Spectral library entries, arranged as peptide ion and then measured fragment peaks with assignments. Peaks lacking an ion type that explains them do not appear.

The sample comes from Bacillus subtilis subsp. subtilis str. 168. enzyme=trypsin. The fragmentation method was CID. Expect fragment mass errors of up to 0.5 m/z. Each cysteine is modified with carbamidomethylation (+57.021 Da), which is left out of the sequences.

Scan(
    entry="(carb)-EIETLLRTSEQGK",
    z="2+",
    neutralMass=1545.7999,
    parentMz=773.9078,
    peak_list=[
    (314.17,43,"y3-H2O"),
    (315.19,50,"y3-NH3"),
    (332.23,43,"y3"),
    (498.25,66,"b4-H2O"),
    (548.41,45,"y5"),
    (566.96,135,"y10^2"),
    (611.40,59,"b5-H2O"),
    (631.56,108,"y11^2"),
    (649.34,79,"y6"),
    (688.02,258,"y12^2"),
    (765.32,999,"precursor-H2O^2"),
    (805.54,123,"y7"),
    (806.44,40,"y7 M+1"),
    (881.49,41,"b7-NH3"),
    (898.68,86,"b7"),
    (901.65,60,"y8-NH3"),
    (918.33,142,"y8"),
    (919.14,49,"y8 M+1"),
    (1031.73,72,"y9"),
    (1086.74,67,"b9"),
    (1087.69,40,"b9 M+1"),
    (1132.71,69,"y10"),
    (1133.64,37,"y10 M+1"),
    (1198.74,109,"b10-NH3"),
    (1199.63,51,"b10-NH3 M+1"),
    (1215.59,183,"b10"),
    (1326.74,54,"b11-NH3"),
    (1343.77,60,"b11"),
    (1383.73,39,"b12-NH3"),
    (1400.79,64,"b12"),
    (1401.80,55,"b12 M+1")
]
)
Est. probability: 90%